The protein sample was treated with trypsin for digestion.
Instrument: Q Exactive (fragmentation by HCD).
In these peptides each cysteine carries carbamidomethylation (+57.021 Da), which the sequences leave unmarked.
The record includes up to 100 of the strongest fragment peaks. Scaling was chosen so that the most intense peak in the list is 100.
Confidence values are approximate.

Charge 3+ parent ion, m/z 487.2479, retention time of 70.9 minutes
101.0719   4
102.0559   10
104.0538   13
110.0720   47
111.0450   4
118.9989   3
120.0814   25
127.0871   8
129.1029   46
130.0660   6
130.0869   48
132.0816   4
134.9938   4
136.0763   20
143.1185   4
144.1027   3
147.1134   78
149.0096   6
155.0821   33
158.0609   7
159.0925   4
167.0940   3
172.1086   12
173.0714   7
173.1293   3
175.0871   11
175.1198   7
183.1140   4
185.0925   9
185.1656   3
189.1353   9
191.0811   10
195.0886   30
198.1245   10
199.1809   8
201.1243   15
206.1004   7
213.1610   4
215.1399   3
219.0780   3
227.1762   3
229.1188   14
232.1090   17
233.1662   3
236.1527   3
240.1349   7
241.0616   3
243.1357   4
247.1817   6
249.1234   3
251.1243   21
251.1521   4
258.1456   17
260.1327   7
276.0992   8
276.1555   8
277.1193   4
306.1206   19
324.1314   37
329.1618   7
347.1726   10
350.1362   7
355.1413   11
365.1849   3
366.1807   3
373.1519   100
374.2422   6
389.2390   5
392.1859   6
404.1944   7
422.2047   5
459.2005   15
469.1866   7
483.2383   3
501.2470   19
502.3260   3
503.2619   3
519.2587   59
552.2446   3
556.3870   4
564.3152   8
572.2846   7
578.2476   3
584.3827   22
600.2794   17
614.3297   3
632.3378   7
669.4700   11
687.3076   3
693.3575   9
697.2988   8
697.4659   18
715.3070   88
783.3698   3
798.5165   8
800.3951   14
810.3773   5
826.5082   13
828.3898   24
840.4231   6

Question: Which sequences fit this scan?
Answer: HGEYLDLLPGW(diox)K [0.90]

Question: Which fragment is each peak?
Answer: Imm-E at 102.0559 | Imm-H at 110.0720 | int PG-CO at 127.0871 | y1-H2O+ at 129.1029 | y1-NH3+ at 130.0869 | Imm-Y at 136.0763 | y1+ at 147.1134 | int PG at 155.0821 | Imm-W at 159.0925 | a2+ at 167.0940 | b2+ at 195.0886 | int LL-CO at 199.1809 | int LD-CO at 201.1243 | int LL at 227.1762 | int LD at 229.1188 | y4++ at 260.1327 | int GW(diox) at 276.0992 | b3-H2O+ at 306.1206 | b3+ at 324.1314 | y2-H2O+ at 347.1726 | int GEY at 350.1362 | y2+ at 365.1849 | int PGW(diox) at 373.1519 | int YLD at 392.1859 | y3-H2O+ at 404.1944 | y3+ at 422.2047 | b4-H2O+ at 469.1866 | y4-H2O+ at 501.2470 | y4+ at 519.2587 | a5+ at 572.2846 | b5+ at 600.2794 | y5+ at 632.3378 | a6+ at 687.3076 | b6-H2O+ at 697.2988 | b6+ at 715.3070 | a7+ at 800.3951 | b7-H2O+ at 810.3773 | b7+ at 828.3898

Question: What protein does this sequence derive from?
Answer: Hydroxylamine oxidoreductase (hao, Q1PX48, Kuenenia stuttgartiensis), residues 495 to 506.

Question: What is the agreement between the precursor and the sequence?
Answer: The calculated m/z comes out at 487.2454, for an error of +5.2 ppm.